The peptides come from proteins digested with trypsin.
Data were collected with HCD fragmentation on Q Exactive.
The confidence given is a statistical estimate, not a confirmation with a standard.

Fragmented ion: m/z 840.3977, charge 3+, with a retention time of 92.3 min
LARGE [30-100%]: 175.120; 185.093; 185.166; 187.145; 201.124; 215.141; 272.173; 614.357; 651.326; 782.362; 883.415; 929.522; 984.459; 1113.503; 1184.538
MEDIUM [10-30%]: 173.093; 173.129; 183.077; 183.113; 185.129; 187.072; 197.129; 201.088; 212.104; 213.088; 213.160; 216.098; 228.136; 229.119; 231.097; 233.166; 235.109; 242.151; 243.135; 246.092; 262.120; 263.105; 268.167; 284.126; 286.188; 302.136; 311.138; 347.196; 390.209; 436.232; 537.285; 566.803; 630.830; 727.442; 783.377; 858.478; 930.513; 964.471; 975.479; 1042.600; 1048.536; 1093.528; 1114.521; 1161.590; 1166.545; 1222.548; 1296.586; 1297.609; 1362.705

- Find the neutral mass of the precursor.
  That works out to 2518.171 Da: (m/z − 1.00728) × 3.

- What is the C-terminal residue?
  The residue is arginine (R).

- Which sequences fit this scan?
  YKGLGEMNAEELAETTMNFNTR
Estimated probability: 99%

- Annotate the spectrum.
  y1 +R 175.120; y3 +NT 390.209; y4 +F 537.285; y5 +N 651.326; y6 +M 782.362; y7 +T 883.415; y8 +T 984.459; y9 +E 1113.503; y10 +A 1184.538; y11 +L 1297.609; y20 2+ 1114.521; b9 964.471; b11 +EE 1222.548; y10-H2O 1166.545; GLG internal 228.136; AET-H2O internal 284.126; AET internal 302.136

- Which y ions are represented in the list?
  y1, y3, y4, y5, y6, y7, y8, y9, y10, y11 and y20.

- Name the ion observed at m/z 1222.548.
  The identity of the m/z 1222.548 peak is b11: the first 11 residues (YKGLGEMNAEE), charge 1+.

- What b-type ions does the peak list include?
  b9 and b11.